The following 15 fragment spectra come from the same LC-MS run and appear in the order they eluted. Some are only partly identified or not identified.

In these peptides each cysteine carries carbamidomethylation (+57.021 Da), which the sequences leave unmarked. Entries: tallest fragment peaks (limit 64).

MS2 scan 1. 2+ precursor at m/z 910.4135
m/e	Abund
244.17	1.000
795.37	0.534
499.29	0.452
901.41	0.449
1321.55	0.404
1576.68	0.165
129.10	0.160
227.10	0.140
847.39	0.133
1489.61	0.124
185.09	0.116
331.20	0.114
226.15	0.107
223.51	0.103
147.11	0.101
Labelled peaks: y1 (147.11), y2 (244.17), y3 (331.20), y5 (499.29), y14²⁺ (795.37), b11 (1321.55), y1-H2O (129.10), y2-H2O (226.15), prec-H2O²⁺ (901.41), int SP (185.09), int PE (227.10)
Rank 1: ETPEEGEDRFMPASPK
Est. probability: 90%

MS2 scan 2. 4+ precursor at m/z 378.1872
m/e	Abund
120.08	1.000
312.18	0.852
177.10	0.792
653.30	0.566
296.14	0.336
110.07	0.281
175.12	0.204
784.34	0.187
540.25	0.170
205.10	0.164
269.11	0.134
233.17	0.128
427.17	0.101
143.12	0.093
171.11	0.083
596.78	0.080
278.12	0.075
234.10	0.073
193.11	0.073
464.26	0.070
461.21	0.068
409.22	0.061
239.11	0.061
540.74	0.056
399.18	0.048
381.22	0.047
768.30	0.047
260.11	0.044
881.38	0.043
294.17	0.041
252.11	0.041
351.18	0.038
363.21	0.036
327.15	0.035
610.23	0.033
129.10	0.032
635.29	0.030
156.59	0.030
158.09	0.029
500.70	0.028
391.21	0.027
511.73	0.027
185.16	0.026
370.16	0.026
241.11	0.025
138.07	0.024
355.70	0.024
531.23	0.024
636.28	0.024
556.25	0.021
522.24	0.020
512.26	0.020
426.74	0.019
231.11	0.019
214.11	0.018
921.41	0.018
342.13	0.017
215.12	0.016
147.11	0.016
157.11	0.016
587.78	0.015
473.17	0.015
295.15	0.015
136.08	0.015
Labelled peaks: y1 (175.12), y2 (312.18), y2²⁺ (156.59), y3²⁺ (214.11), y4 (556.25), y5 (653.30), y5²⁺ (327.15), y6 (784.34), y7 (921.41), y7²⁺ (461.21), y8²⁺ (511.73), y10²⁺ (596.78), b2 (171.11), y1-H2O (157.11), y1-NH3 (158.09), y2-H2O (294.17), y2-NH3 (295.15), y5-H2O (635.29), y5-NH3 (636.28), y9-H2O²⁺ (531.23), y10-H2O²⁺ (587.78), a2 (143.12), int GF-CO (177.10), int GF (205.10), int TH (239.11), int HM-CO (241.11), int HM (269.11), int GTH-H2O (278.12), int GTH (296.14), int PED (342.13), int THM (370.16), int IGTH (409.22), int MPED (473.17), immonium H (110.07), immonium F (120.08)
Rank 1: IGFIGTHMPEDHR
Est. probability: 99%

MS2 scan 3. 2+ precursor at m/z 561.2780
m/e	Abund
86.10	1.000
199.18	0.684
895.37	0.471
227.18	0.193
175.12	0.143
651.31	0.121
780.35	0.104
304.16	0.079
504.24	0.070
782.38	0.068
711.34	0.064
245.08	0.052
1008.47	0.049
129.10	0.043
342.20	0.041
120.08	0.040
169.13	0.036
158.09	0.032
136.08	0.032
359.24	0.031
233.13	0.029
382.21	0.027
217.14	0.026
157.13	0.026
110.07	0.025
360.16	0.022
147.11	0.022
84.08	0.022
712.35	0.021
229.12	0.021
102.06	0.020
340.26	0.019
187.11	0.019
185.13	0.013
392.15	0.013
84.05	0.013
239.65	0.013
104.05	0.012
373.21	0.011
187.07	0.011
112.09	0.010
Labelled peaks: y1 (175.12), y2 (304.16), y4 (504.24), y5 (651.31), y6 (780.35), y7 (895.37), y8 (1008.47), b2 (227.18), b3 (342.20), y1-NH3 (158.09), a2 (199.18), int ID (229.12), int DE (245.08), int DEF (392.15), immonium E-H2O (84.05), immonium L/I (86.10), immonium E (102.06), immonium R-NH3 (112.09), immonium F (120.08)
Rank 1: LIDEFAEER
Est. probability: 99%

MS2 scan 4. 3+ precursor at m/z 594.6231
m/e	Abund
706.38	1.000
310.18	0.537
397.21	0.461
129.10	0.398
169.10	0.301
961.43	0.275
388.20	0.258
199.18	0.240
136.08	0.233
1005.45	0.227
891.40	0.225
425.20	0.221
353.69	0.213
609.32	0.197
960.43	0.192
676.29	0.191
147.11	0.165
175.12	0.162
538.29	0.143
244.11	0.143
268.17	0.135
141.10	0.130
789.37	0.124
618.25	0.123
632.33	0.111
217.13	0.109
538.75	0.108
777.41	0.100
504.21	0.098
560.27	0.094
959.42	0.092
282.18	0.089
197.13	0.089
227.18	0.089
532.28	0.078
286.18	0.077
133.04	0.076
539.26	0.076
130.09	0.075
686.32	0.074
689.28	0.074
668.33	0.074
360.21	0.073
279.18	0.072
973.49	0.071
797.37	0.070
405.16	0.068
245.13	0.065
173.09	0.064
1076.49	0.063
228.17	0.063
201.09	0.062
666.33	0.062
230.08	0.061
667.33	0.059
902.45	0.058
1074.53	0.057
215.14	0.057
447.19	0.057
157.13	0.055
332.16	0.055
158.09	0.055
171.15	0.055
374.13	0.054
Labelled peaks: y1 (147.11), y2 (310.18), y3 (425.20), y4 (538.29), y5 (609.32), y6 (706.38), y6²⁺ (353.69), y7 (777.41), b3 (388.20), b5 (632.33), b8 (891.40), b9 (1005.45), b10 (1076.49), b10²⁺ (538.75), y1-H2O (129.10), y1-NH3 (130.09), a3 (360.21), int AP-CO (141.10), int AP (169.10), int DN (230.08), int PAI (282.18), int PFS (332.16), int SGDN (374.13), int PAID (397.21), int PFSGD (504.21), int PAIDY (560.27), int PFSGDN (618.25), immonium C(cam) (133.04), immonium Y (136.08)
Rank 1: KVCPFSGDNAPAIDYK
Est. probability: 99%

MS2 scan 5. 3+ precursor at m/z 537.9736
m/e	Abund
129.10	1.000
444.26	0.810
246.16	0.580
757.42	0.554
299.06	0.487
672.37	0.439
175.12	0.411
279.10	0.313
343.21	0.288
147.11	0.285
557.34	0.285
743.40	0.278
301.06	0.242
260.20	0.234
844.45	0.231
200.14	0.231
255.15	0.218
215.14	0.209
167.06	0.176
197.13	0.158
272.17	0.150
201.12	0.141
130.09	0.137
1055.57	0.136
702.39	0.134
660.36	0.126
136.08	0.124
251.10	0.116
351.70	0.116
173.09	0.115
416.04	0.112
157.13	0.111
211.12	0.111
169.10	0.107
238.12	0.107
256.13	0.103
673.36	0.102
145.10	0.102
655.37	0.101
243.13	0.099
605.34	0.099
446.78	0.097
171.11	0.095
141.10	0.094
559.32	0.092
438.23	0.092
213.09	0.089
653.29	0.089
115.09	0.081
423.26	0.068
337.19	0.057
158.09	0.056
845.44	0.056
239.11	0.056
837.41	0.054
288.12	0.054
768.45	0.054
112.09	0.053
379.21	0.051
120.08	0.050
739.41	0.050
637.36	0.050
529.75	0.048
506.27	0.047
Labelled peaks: y1 (175.12), y2 (272.17), y3 (343.21), y4 (444.26), y5 (557.34), y6 (672.37), y7 (743.40), y8 (844.45), b2 (200.14), b7 (655.37), b8 (768.45), b11 (1055.57), y1-NH3 (158.09), y2-NH3 (255.15), b5-NH3 (438.23), b7-H2O (637.36), int PAS-H2O (238.12), int PAS (256.13), int TAD (288.12), immonium R-NH3 (112.09)
Rank 1: AKPASVTLTADITAPR
Est. probability: 90%

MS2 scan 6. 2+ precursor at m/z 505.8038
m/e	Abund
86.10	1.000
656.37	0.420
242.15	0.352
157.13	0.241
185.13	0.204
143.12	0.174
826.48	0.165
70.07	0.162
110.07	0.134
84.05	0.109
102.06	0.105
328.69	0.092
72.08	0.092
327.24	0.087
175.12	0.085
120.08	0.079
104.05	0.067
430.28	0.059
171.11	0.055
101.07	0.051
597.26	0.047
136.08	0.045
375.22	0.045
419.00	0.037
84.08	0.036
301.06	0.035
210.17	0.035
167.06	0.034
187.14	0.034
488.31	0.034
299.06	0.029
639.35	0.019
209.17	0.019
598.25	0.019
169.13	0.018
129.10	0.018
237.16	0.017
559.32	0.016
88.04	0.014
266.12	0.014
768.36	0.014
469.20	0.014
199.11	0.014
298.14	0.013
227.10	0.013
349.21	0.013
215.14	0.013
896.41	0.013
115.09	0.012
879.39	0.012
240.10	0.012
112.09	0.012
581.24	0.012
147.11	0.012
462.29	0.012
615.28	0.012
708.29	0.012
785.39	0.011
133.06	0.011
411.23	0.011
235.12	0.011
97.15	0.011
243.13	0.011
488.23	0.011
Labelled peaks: y1 (175.12), y4 (430.28), y5 (559.32), y6 (656.37), y6²⁺ (328.69), y8 (826.48), b2 (185.13), b3 (242.15), y6-NH3 (639.35), a2 (157.13), int LG-CO (143.12), int LG (171.11), int PE-CO (199.11), int PE (227.10), int PEA (298.14), int LPEA (411.23), immonium P (70.07), immonium E-H2O (84.05), immonium L/I (86.10), immonium E (102.06), immonium R-NH3 (112.09)
Rank 1: ALGLPEALAR
Est. probability: 99%

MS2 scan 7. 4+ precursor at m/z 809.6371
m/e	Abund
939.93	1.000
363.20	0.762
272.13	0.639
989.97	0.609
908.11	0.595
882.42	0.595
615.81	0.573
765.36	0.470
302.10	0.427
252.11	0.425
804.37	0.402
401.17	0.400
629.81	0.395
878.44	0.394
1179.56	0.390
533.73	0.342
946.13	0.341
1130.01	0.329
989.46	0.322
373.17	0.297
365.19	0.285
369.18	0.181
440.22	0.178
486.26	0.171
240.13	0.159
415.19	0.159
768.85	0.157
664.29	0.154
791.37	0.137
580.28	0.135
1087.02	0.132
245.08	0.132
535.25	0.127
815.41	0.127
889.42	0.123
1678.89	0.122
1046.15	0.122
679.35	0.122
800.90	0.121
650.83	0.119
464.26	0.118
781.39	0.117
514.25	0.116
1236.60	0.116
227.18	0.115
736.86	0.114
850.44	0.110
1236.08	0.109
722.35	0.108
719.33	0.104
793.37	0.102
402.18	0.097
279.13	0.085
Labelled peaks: y3 (363.20), y5 (535.25), y6 (664.29), y9²⁺ (533.73), y12²⁺ (719.33), y13²⁺ (768.85), y14²⁺ (804.37), y16²⁺ (882.42), y17²⁺ (939.93), y18²⁺ (989.46), y21²⁺ (1130.01), y22²⁺ (1179.56), y23²⁺ (1236.08), y26³⁺ (908.11), y30³⁺ (1046.15), b3 (272.13), b4 (401.17), b5 (514.25), b8 (765.36), b9 (878.44), b13²⁺ (629.81), b14²⁺ (679.35), b15²⁺ (736.86), b18²⁺ (850.44), a4 (373.17), a5 (486.26), int DE (245.08), int GGH (252.11), int GDE (302.10), int LGGH (365.19), int GDEL (415.19), y18²⁺ M+1 (989.97)
Rank 1: VGDELGGHIVSGHVDGVAVIEEMRDEGDSTR
Est. probability: 99%

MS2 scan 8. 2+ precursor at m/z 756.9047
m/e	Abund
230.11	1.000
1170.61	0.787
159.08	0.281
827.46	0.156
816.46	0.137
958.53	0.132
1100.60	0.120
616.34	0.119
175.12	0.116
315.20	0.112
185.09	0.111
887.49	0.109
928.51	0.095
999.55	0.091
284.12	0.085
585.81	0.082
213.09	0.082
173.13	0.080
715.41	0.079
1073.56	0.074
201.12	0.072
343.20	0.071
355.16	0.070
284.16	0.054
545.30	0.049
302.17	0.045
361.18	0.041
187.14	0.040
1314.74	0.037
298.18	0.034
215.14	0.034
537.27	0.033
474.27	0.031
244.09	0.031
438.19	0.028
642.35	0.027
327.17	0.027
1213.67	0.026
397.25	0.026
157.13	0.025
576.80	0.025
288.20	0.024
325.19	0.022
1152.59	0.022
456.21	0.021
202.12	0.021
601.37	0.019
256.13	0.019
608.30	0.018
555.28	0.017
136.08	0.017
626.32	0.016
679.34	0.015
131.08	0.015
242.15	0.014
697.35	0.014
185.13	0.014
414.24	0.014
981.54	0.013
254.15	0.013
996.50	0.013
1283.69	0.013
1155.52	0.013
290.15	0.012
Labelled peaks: y1 (175.12), y2 (290.15), y3 (361.18), y4 (474.27), y5 (545.30), y6 (616.34), y7 (715.41), y8 (816.46), y9 (887.49), y10 (958.53), y11 (1073.56), y12 (1170.61), y12²⁺ (585.81), y13 (1283.69), y13²⁺ (642.35), b2 (159.08), b3 (230.11), b4 (343.20), b6 (555.28), b7 (626.32), b8 (697.35), y12-H2O (1152.59), y12-H2O²⁺ (576.80), b4-H2O (325.19), b6-H2O (537.27), b7-H2O (608.30), b8-H2O (679.34), a2 (131.08), a3 (202.12), a4 (315.20), int AL-CO (157.13), int TV-CO (173.13), int PD-CO (185.09), int AL (185.13), int TV (201.12), int PD (213.09), int GAL (242.15), int PDA (284.12), int PDAA (355.16), int PDAAT (456.21)
Rank 1: TGALPDAATVAAIADR
Est. probability: 99%

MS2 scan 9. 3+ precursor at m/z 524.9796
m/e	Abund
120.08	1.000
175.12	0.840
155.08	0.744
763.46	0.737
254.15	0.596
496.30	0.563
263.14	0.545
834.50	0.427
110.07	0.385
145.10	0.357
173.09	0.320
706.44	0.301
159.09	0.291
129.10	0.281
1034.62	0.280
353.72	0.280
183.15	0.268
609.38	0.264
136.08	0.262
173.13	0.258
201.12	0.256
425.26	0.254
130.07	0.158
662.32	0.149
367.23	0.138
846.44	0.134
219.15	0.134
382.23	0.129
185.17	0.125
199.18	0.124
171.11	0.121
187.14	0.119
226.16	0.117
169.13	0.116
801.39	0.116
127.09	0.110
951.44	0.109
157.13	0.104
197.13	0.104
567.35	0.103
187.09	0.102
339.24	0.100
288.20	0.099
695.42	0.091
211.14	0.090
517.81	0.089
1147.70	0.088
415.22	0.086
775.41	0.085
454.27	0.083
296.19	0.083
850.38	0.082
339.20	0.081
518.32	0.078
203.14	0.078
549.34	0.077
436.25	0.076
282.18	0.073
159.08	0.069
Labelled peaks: y1 (175.12), y2 (288.20), y3 (425.26), y4 (496.30), y5 (609.38), y6 (706.44), y6²⁺ (353.72), y7 (763.46), y7²⁺ (382.23), y8 (834.50), y10 (1034.62), y10²⁺ (517.81), y11 (1147.70), b2 (173.09), b2-H2O (155.08), a2 (145.10), int IS-CO (173.13), int PI-CO (183.15), int IS (201.12), int PI (211.14), int PGV (254.15), int PIA (282.18), int LAGP (339.20), int PGVI (367.23), int PGVIS (454.27), int PGVISL (567.35), immonium H (110.07)
Rank 1: ATPGVISLAGPIAHLR
Est. probability: 99%

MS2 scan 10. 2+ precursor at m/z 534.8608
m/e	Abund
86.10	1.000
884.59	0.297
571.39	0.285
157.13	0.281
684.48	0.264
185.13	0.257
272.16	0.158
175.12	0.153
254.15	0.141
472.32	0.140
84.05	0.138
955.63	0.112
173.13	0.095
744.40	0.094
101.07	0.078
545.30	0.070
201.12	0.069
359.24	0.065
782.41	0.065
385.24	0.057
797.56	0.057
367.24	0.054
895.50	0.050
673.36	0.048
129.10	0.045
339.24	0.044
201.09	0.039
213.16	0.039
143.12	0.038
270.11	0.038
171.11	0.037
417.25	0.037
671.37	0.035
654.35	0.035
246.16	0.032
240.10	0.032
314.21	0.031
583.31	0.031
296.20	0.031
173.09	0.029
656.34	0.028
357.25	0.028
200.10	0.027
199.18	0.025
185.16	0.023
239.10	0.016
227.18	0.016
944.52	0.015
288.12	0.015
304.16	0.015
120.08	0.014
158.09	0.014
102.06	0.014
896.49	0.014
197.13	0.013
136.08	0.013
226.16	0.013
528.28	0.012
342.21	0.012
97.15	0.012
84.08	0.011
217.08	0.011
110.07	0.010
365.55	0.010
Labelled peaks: y1 (175.12), y2 (246.16), y3 (359.24), y4 (472.32), y5 (571.39), y6 (684.48), y7 (797.56), y8 (884.59), y9 (955.63), b2 (185.13), b3 (272.16), b4 (385.24), y1-NH3 (158.09), y3-NH3 (342.21), b3-H2O (254.15), b4-H2O (367.24), a2 (157.13), a4 (357.25), int SL-CO (173.13), int LV-CO (185.16), int LL-CO (199.18), int SL (201.12), int LV (213.16), int LL (227.18), int SLL-H2O (296.20), int SLL (314.21), immonium L/I (86.10)
Rank 1: IASLLVILAR
Est. probability: 99%
Likely co-fragmented peptide: KPELDAQLVAESIAQQLER/4 at m/z 535.29, with b2 (226.16), y2 (304.16), y3 (417.25), y4 (545.30), b5 (583.31), b6 (654.35), y5 (673.36), y6 (744.40), b7 (782.41), y8 (944.52)

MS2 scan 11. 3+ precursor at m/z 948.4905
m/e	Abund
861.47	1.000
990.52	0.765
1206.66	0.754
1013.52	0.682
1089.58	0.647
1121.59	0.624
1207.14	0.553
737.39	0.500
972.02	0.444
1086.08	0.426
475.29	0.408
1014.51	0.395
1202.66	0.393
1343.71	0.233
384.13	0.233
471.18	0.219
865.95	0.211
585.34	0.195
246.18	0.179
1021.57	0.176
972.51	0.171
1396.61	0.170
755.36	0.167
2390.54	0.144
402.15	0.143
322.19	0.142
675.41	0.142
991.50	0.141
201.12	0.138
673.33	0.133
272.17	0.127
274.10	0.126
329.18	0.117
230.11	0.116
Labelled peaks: y2 (322.19), y13²⁺ (737.39), y16²⁺ (865.95), y18²⁺ (972.02), y19²⁺ (1021.57), y20²⁺ (1086.08), y21²⁺ (1121.59), y23²⁺ (1206.66), b3 (274.10), b8 (673.33), b20²⁺ (990.52), b6-H2O (471.18), int GAT (230.11), int SAGL (329.18)
Rank 1: SADSAGLAEVVLAADPDRLQALGATEFR
Est. probability: 90%
Lower-ranked matches: LAGPFVENGQPCGSLLIVEGESLTQVK isolated at M+1 [5%]
The evidence is split between these peptides.

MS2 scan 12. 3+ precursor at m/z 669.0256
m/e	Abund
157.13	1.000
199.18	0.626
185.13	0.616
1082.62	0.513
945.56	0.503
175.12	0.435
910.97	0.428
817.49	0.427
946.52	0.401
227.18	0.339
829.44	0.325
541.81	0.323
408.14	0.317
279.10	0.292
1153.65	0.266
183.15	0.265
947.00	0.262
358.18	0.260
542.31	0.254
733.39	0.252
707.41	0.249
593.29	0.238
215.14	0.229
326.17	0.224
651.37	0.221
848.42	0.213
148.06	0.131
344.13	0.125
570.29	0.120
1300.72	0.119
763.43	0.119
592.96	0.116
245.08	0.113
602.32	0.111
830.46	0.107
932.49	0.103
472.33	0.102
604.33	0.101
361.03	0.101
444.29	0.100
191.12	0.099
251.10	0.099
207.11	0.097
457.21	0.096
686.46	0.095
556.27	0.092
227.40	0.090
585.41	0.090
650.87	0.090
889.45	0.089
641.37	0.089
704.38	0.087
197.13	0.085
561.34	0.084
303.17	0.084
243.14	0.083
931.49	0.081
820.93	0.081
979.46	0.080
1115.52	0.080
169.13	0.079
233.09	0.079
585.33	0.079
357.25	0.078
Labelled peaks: y1 (175.12), y4 (472.33), y5 (585.41), y6 (686.46), y7 (817.49), y8 (945.56), y9 (1082.62), y9²⁺ (541.81), y10 (1153.65), y11 (1300.72), y11²⁺ (650.87), y12²⁺ (707.41), y14²⁺ (829.44), y15²⁺ (910.97), b2 (185.13), y14-NH3²⁺ (820.93), a2 (157.13), int TL-H2O (197.13), int LL-CO (199.18), int TL (215.14), int LL (227.18), int EL (243.14), int DE (245.08), int YD-CO (251.10), int YD (279.10), int YDE (408.14)
Rank 1: LAYDELFAHQMTLALLR
Est. probability: 99%

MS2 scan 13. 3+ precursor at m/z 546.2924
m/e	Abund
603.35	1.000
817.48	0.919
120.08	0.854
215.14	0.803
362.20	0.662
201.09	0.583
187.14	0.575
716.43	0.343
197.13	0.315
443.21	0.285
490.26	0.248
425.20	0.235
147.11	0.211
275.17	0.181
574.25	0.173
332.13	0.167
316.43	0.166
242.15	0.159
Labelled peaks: y1 (147.11), y3 (275.17), y4 (362.20), y5 (490.26), y6 (603.35), y7 (716.43), y8 (817.48), b4 (443.21), b5 (574.25), b4-H2O (425.20), a2 (215.14), int AE (201.09), int LQ (242.15), int AEM (332.13), immonium F (120.08)
Rank 1: EIAEMFVTLLQSGAK
Est. probability: 99%

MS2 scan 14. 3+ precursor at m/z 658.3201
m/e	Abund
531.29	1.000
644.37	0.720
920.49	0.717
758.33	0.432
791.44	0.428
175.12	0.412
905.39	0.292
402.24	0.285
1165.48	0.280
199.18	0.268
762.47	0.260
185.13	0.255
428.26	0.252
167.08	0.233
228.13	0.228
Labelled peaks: y1 (175.12), y3 (402.24), y4 (531.29), y5 (644.37), y6 (791.44), y7 (920.49), b6-NH3 (758.33), b7-NH3 (905.39), b9-NH3 (1165.48), int NL (228.13)
Rank 1: QMFRPDFMEFLENLR
Est. probability: 90%

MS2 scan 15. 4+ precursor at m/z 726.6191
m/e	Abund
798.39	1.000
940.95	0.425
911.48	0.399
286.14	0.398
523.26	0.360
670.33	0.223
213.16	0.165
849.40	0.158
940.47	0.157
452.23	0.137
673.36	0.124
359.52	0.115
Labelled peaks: y3 (452.23), y4 (523.26), y5 (670.33), y7 (798.39), y8 (911.48), b17²⁺ (940.47)
Rank 1: VPDIDSTYKFDPDTTLAILAGFAYNR
Est. probability: 60%

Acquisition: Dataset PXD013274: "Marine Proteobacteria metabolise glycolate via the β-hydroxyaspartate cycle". In terms of species, the sample is from Paracoccus denitrificans PD1222. Sample conditions: strain: PD1222; material: cells; time: mid-exponential phase; extract: SDS lysate, tryptic peptides (SP3). Protease used: trypsin. Spectrometer: Q Exactive.